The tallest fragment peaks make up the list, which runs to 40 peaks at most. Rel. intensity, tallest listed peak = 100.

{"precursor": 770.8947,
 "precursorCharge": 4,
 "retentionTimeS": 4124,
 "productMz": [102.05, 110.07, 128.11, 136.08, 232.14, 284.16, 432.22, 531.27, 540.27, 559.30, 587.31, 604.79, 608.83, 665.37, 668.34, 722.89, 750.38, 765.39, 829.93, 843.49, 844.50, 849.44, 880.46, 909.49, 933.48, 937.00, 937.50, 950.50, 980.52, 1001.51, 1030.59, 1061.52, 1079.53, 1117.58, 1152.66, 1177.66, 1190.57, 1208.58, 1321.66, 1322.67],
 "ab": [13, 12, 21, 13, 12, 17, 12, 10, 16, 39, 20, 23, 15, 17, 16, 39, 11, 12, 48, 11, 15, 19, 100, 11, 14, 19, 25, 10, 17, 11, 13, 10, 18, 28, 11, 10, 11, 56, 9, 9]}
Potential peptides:
* (ac)-LQVEHTVTEEITDVDLVHAQIHVAEGR (confidence 99%)
Modifications: acetylation on the N-terminus; Formula: C133H214N38O46; Calculated monoisotopic mass: 3079.5574 Da; Source protein: Pyruvate carboxylase, mitochondrial (PC, P11498); Residues: 329-355; Species: Homo sapiens
Matched peaks: y2+ = 232.14 | y4+ = 432.22 | y6+ = 668.34 | y8+ = 909.49 | y9+ = 980.52 | y10+ = 1117.58 | y10++ = 559.30 | y11++ = 608.83 | y12++ = 665.37 | y13++ = 722.89 | y15++ = 829.93 | y16++ = 880.46 | y16+++ = 587.31 | y17++ = 937.00 | y18++ = 1001.51 | b2+ = 284.16 | b6+ = 750.38 | b7+ = 849.44 | b8+ = 950.50 | b9+ = 1079.53 | b9++ = 540.27 | b10+ = 1208.58 | b10++ = 604.79 | b11+ = 1321.66 | b9-H2O+ = 1061.52 | b9-H2O++ = 531.27 | b10-H2O+ = 1190.57 | a1+ = 128.11 | imm E = 102.05 | imm H = 110.07 | y17++ 13C = 937.50 | b11+ 13C = 1322.67

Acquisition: The sample analysed here came from Homo sapiens. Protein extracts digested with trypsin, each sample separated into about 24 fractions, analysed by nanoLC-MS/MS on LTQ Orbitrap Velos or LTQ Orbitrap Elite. The digesting enzyme was trypsin. Fragmentation | HCD.